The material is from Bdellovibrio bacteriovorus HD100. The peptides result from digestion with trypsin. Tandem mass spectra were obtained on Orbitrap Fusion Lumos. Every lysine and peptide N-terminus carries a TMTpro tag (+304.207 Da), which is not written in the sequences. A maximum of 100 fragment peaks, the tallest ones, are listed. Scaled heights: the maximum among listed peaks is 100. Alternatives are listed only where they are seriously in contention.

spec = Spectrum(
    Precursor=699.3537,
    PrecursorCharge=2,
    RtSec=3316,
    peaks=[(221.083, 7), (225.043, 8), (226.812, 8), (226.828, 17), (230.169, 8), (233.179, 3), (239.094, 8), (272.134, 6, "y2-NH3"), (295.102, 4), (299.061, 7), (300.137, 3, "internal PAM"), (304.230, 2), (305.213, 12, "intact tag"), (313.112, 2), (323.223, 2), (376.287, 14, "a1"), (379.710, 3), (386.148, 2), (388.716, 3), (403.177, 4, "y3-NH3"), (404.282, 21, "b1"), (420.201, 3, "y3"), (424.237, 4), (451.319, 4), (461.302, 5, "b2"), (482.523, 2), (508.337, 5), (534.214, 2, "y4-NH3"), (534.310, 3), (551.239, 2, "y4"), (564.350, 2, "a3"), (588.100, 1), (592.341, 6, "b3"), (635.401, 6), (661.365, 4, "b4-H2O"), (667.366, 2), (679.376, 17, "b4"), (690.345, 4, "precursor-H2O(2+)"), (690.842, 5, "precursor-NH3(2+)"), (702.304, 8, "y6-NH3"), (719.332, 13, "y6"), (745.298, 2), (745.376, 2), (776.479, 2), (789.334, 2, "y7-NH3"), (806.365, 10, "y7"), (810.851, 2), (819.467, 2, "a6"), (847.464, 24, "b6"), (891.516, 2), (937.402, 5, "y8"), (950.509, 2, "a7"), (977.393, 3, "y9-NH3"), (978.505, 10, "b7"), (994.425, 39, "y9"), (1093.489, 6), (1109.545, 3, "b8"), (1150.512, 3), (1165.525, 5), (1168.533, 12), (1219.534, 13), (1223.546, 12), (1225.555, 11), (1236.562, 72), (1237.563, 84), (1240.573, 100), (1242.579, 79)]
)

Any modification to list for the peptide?
No, there is none to report.

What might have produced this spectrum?
VGMSPAMMNR
Est. probability: 99%
Alternatives: none

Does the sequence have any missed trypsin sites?
It has none.

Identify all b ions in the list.
b1, b2, b3, b4, b6, b7 and b8.

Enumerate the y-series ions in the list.
y3, y4, y6, y7, y8 and y9.